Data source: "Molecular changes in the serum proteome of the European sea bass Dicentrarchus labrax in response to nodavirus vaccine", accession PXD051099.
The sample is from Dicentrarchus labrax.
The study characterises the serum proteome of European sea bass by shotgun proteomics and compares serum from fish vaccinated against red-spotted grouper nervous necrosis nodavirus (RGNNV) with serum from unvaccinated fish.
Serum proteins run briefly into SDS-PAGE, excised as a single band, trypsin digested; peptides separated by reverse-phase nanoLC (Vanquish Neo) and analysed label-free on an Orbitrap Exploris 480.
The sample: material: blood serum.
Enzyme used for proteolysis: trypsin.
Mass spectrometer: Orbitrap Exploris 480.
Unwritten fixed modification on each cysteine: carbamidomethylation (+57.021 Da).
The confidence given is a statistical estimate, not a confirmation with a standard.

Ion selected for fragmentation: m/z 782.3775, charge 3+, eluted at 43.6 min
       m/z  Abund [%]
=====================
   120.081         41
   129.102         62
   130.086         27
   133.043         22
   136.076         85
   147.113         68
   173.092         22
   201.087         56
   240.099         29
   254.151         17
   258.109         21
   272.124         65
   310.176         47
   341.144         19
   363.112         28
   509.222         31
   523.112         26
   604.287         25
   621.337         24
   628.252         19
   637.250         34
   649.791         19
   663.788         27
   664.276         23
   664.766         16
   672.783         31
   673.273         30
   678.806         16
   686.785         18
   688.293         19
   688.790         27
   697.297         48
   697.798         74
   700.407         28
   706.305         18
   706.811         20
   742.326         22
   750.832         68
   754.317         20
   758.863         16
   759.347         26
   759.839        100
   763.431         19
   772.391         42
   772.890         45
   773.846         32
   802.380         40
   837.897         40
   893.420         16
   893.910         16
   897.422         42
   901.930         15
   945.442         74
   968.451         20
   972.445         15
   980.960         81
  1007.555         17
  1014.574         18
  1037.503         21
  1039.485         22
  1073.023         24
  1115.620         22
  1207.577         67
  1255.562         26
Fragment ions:
| m/z | ion |
|---|---|
| 621.337 | y11²⁺ |
| 758.863 | y13²⁺ +CD |
| 802.380 | y14²⁺ +S |
| 837.897 | y15²⁺ +A |
| 901.930 | y16²⁺ +Q |
| 945.442 | y17²⁺ +S |
| 980.960 | y18²⁺ +A |
| 1037.503 | y19²⁺ +L |
| 1073.023 | y20²⁺ +A |
| 201.087 | b2 +AE |
| 272.124 | b3 +A |
| 893.420 | y16-NH3²⁺ |
| 972.445 | y18-NH3²⁺ |
| 173.092 | a2 |
| 133.043 | C(cam) immonium |
Plausible peptides: {"AEALASQASCDNEIVSVPDRGR": "90%"}
Formula: C94H157N31O37S | Share of listed intensity explained: 25% | Backbone bonds with an ion: 9 of 21 | Neutral mass: 2344.111 Da